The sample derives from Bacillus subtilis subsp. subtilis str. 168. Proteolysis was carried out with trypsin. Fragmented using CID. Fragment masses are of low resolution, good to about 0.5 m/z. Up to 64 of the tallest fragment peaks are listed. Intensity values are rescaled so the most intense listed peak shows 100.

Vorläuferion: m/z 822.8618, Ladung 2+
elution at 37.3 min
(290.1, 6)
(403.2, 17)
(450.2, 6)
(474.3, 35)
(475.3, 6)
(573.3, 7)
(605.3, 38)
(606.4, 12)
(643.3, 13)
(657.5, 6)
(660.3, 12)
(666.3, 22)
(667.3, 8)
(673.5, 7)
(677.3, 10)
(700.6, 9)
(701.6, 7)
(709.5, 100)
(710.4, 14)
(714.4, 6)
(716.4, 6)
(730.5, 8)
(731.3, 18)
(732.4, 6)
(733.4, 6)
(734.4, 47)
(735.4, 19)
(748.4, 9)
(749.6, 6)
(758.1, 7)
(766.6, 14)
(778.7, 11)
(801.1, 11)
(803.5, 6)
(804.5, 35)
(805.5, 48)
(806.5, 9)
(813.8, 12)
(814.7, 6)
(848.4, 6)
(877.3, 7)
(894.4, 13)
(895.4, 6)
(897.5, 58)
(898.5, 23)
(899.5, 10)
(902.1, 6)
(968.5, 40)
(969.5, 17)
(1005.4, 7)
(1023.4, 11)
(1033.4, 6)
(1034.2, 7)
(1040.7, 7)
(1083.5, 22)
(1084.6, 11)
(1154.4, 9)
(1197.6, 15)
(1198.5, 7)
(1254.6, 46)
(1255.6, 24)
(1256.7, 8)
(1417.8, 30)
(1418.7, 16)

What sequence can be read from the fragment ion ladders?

The precursor sits at m/z 822.8618 with charge 2+, so the neutral mass is 1643.709 Da.

The y series goes from the C-terminus, and its starting value is water plus a proton (19.018):
y2 290.1: +271.1 = a gap that could be D + R
y3 403.2: +113.1 = L/I
y4 474.3: +71.1 = A
y5 605.3: +131.0 = M
y6 734.4: +129.1 = E
y7 897.5: +163.1 = Y
y8 968.5: +71.0 = A
y9 1083.5: +115.0 = D
y10 1197.6: +114.1 = N
y11 1254.6: +57.0 = G
y12 1417.8: +163.2 = Y
Step from the final y ion to the whole peptide (MH+): 226.9 = a gap that could be A + R, or K/Q + V, or L/I + N

b ladder as read from the N-terminus, with a proton (1.007) as the base:
b ion 677.3: +676.3 = a gap, left open
b ion 748.4: +71.1 = A

So far the sequence reads [226.9]YGNDAYEMAL[271.1], with masses in place of the unread parts. I and L are not distinguished.

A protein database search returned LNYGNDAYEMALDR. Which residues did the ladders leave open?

226.9 = LN (calculated 227.127)
271.1 = DR (calculated 271.128)
Total: 1643.725 Da calculated, 1643.709 Da from the precursor.

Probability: 99%
Fragment ions: y2+ (290.1); y3+ (403.2); y4+ (474.3); y5+ (605.3); y6+ (734.4); y7+ (897.5); y8+ (968.5); y9+ (1083.5); y10+ (1197.6); y11+ (1254.6); y12+ (1417.8); y12++ (709.5); y13++ (766.6); b6+ (677.3); b7+ (748.4); y6-H2O+ (716.4); y12-H2O++ (700.6); b6-NH3+ (660.3); b7-H2O+ (730.5); b7-NH3+ (731.3); b8-NH3+ (894.4); b9-NH3+ (1023.4); b10-NH3+ (1154.4); prec-H2O++ (813.8); y4+ iso1 (475.3); y5+ iso1 (606.4); b7-NH3+ iso1 (732.4); y6+ iso1 (735.4); b8-NH3+ iso1 (895.4); y7+ iso1 (898.5); y8+ iso1 (969.5); y9+ iso1 (1084.6); y10+ iso1 (1198.5); y11+ iso1 (1255.6); y12+ iso1 (1418.7)